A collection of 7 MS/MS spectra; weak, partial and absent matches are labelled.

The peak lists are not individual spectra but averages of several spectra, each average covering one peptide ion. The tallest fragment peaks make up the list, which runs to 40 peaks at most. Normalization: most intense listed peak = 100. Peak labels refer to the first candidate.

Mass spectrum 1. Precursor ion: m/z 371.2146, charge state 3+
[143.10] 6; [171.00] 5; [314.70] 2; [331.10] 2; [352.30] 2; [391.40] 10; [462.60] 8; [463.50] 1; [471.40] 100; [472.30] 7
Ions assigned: 391.40 (y7++), 471.40 (y8++ +C(cam)), 314.70 (y8+++), 171.00 (b2+ +GL), 331.10 (b3+ +C(cam)), 143.10 (a2+), 462.60 (y8-H2O++ or y8-NH3++)
Sequences that fit:
#1 GLC(cam)GTILIHK (60%)
#2 other (40%)

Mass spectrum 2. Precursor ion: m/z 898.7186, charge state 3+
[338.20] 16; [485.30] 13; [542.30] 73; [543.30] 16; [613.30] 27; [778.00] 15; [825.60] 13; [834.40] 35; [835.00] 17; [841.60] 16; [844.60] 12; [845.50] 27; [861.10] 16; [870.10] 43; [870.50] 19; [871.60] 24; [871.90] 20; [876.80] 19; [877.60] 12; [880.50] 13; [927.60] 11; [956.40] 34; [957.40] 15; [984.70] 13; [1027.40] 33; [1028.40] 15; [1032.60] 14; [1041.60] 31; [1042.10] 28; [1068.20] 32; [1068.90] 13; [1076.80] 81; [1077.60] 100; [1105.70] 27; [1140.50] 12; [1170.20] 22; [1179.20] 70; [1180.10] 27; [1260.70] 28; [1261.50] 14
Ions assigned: 338.20 (y2+ +YR), 485.30 (y3+ +F), 542.30 (y4+ +G), 613.30 (y5+ +A), 956.40 (y8+ +DDL), 1027.40 (y9+ +A), 1140.50 (y10+ +L), 778.00 (b13++), 834.40 (b14++ +L), 870.10 (b15++ +A), 927.60 (b16++ +D), 984.70 (b17++ +D), 1041.60 (b18++ +L), 1076.80 (b19++ +A), 1105.70 (b20++ +G), 1179.20 (b21++ +F), 1260.70 (b22++ +Y), 861.10 (b15-H2O++), 1032.60 (b18-H2O++), 1068.20 (b19-H2O++), 1170.20 (b21-H2O++), 543.30 (y4+ iso1), 957.40 (y8+ iso1), 1028.40 (y9+ iso1)
Sequences that fit:
#1 GHQYEM(ox)DSEFQGELADDLAGFYR (99%)
Chemical formula: C117H164N30O42S

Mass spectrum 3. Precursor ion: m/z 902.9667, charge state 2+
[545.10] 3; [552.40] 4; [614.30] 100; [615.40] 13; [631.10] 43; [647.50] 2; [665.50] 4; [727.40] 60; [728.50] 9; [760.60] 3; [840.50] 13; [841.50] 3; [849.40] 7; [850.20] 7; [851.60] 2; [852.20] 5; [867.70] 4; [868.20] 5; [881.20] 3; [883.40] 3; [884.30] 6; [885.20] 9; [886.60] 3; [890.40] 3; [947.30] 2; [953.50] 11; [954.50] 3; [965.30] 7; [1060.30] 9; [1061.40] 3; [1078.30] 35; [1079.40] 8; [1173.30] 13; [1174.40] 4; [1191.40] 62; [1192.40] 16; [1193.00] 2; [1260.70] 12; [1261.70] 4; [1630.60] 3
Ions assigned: 614.30 (y5+), 727.40 (y6+ +L), 840.50 (y7+ +L), 953.50 (y8+ +L), 1260.70 (y11+ +PPL), 631.10 (y11++), 760.60 (y14++ +DGS), 545.10 (b6+), 852.20 (b9+ +PPL), 965.30 (b10+ +L), 1078.30 (b11+ +L), 1191.40 (b12+ +L), 1630.60 (b16+), 665.50 (y12-H2O++), 947.30 (b10-H2O+), 1060.30 (b11-H2O+), 1173.30 (b12-H2O+), 615.40 (y5+ iso1), 728.50 (y6+ iso1), 841.50 (y7+ iso1), 954.50 (y8+ iso1), 1061.40 (b11-H2O+ iso1), 1079.40 (b11+ iso1), 1174.40 (b12-H2O+ iso1), 1192.40 (b12+ iso1), 1261.70 (y11+ iso1)
Sequences that fit:
#1 C(pyrocam)AADGSPPLLLLPENVR (90%)

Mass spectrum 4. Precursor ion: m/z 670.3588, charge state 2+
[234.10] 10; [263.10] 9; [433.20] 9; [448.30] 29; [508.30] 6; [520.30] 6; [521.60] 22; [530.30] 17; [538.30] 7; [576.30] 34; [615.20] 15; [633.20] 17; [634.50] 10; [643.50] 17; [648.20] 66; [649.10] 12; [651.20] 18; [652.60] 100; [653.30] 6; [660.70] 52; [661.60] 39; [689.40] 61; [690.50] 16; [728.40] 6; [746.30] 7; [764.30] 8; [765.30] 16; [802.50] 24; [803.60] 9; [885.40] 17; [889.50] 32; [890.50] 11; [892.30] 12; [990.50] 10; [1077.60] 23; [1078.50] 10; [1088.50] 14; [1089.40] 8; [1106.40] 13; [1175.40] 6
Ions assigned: 234.10 (y2+ +SK), 448.30 (y4+ +TL), 576.30 (y5+ +Q), 689.40 (y6+ +L), 802.50 (y7+ +I), 889.50 (y8+ +S), 990.50 (y9+ +T), 1077.60 (y10+ +S), 263.10 (b2+ +FD), 538.30 (b5+ +STS), 651.20 (b6+ +I), 764.30 (b7+ +L), 892.30 (b8+ +Q), 1106.40 (b10+ +TL), 530.30 (y10-H2O++), 433.20 (b4-H2O+), 520.30 (b5-H2O+), 633.20 (b6-H2O+), 746.30 (b7-H2O+), 1088.50 (b10-H2O+), 690.50 (y6+ iso1), 803.60 (y7+ iso1), 890.50 (y8+ iso1), 1078.50 (y10+ iso1), 1089.40 (b10-H2O+ iso1)
Sequences that fit:
#1 FDSTSILQTLSK (99%)
Chemical formula: C59H98N14O21

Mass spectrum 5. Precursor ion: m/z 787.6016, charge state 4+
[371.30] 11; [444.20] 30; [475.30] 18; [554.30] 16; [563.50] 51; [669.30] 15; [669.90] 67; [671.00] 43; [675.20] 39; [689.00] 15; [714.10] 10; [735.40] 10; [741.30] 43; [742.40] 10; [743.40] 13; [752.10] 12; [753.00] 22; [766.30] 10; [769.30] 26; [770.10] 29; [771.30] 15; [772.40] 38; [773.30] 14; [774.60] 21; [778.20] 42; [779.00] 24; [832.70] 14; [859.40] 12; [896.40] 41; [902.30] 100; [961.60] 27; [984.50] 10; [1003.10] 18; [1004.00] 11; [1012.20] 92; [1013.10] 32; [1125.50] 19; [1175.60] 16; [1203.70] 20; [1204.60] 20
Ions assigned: 444.20 (y4+), 741.30 (y7+ +PAE), 371.30 (y7++), 1125.50 (y11+), 563.50 (y11++), 689.00 (b11++), 753.00 (b13++ +GA), 832.70 (b14++ +C(cam)), 961.60 (b16++ +QE), 1012.20 (b17++ +T), 675.20 (b17+++), 1175.60 (b20++ +PTE), 902.30 (b24+++), 1003.10 (b17-H2O++), 859.40 (b23+++ or b7-NH3+)
Sequences that fit:
#1 FHEYLDADKQEGAC(cam)QETPTEGPAEPEAK (90%)
Chemical formula: C134H199N35O51S

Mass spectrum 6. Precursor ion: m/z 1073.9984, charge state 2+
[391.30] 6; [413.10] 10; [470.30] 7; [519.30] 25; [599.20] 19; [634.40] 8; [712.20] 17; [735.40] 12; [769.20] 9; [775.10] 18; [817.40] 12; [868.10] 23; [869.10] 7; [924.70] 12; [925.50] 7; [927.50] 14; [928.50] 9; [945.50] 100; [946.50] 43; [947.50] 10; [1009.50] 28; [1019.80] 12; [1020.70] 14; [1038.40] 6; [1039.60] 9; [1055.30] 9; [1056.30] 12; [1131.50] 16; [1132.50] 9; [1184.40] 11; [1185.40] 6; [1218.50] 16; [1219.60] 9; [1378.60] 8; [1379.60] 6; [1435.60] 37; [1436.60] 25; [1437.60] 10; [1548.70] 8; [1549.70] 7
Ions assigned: 519.30 (y4+), 634.40 (y5+ +D), 735.40 (y6+ +T), 945.50 (y8+ +PL), 1131.50 (y9+ +W), 1218.50 (y10+ +S), 1378.60 (y11+ +C(cam)), 1435.60 (y12+ +G), 1548.70 (y13+ +I), 775.10 (y13++), 868.10 (y15++ +GE), 924.70 (y16++ +I), 413.10 (b4+), 470.30 (b5+ +G), 599.20 (b6+ +E), 712.20 (b7+ +I), 769.20 (b8+ +G), 927.50 (y8-H2O+), 1184.40 (b11-H2O+), 928.50 (y8-H2O+ iso1), 946.50 (y8+ iso1), 1132.50 (y9+ iso1), 1185.40 (b11-H2O+ iso1), 1219.60 (y10+ iso1), 1379.60 (y11+ iso1), 1436.60 (y12+ iso1), 1549.70 (y13+ iso1)
Sequences that fit:
#1 C(pyrocam)GVIGEIGC(cam)SWPLTDSERK (99%)

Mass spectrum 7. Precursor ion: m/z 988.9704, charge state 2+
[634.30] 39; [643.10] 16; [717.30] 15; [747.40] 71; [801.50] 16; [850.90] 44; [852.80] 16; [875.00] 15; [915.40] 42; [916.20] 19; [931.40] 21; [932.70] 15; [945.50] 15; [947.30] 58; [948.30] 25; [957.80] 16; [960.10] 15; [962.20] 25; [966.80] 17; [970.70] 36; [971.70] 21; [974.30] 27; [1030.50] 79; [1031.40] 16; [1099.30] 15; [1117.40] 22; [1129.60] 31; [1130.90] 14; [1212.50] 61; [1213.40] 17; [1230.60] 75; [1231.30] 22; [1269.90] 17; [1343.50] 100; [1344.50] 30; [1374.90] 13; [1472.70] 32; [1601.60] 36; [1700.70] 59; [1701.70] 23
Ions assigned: 634.30 (y5+), 747.40 (y6+ +L), 947.30 (y8+ +AE), 915.40 (b8+), 1030.50 (b9+ +D), 1230.60 (b11+ +AE), 1343.50 (b12+ +L), 1472.70 (b13+ +E), 1212.50 (b11-H2O+), 948.30 (y8+ iso1), 1031.40 (b9+ iso1), 1213.40 (b11-H2O+ iso1), 1344.50 (b12+ iso1)
Sequences that fit:
#1 EPVTLDFLDAELEDENK (90%)
Chemical formula: C86H133N19O34

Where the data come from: The sample analysed here came from Rattus norvegicus. Dissociation method: CID. Fragment m/z values are accurate only to about 0.5.